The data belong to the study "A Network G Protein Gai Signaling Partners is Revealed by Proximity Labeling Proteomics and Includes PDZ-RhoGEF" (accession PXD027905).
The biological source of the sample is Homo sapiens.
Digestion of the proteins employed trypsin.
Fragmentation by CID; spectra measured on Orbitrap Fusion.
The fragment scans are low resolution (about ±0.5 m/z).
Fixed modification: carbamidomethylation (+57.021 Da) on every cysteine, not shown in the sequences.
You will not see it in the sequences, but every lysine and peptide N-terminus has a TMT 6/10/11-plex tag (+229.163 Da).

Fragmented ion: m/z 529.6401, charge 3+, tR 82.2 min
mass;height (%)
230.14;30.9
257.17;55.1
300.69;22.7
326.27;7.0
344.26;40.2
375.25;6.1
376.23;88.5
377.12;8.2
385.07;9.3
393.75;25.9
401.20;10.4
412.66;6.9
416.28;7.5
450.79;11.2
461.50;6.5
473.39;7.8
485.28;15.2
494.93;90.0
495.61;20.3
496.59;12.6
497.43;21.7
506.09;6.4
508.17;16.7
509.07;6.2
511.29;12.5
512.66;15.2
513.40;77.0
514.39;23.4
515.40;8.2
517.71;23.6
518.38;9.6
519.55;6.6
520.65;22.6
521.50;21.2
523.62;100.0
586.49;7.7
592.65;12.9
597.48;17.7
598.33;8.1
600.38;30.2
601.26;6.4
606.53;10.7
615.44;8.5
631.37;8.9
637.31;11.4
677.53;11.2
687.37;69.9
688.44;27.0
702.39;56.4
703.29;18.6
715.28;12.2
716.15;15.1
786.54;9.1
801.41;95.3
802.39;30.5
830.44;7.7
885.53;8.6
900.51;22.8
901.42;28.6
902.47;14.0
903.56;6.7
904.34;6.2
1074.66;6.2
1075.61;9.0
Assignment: WTGGAVVSSHK
Posterior probability: 0.99
Alternatives: none
Mods: only the fixed ones
Chemical formula: C66[13C]8H117N17[15N]2O19
Theoretical neutral mass: 1585.8982 Da
Precursor error: +0.2 ppm
Share of listed intensity explained: 64%
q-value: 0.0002
Species: Homo sapiens
Assignments: 376.23 = y1; 513.40 = y2; 600.38 = y3; 300.69 = y3²⁺; 687.37 = y4; 344.26 = y4²⁺; 786.54 = y5; 393.75 = y5²⁺; 885.53 = y6; 586.49 = y10²⁺; 416.28 = b1; 631.37 = b4; 702.39 = b5; 801.41 = b6; 401.20 = b6²⁺; 900.51 = b7; 450.79 = b7²⁺; 1074.66 = b9; 606.53 = b10²⁺; 485.28 = b8-H2O²⁺; 597.48 = b10-H2O²⁺; 257.17 = y2²⁺ or y5-H2O³⁺; 523.62 = precursor-H2O³⁺; 377.12 = y1 isotope; 514.39 = y2 isotope; 601.26 = y3 isotope; 688.44 = y4 isotope; 703.29 = b5 isotope; 802.39 = b6 isotope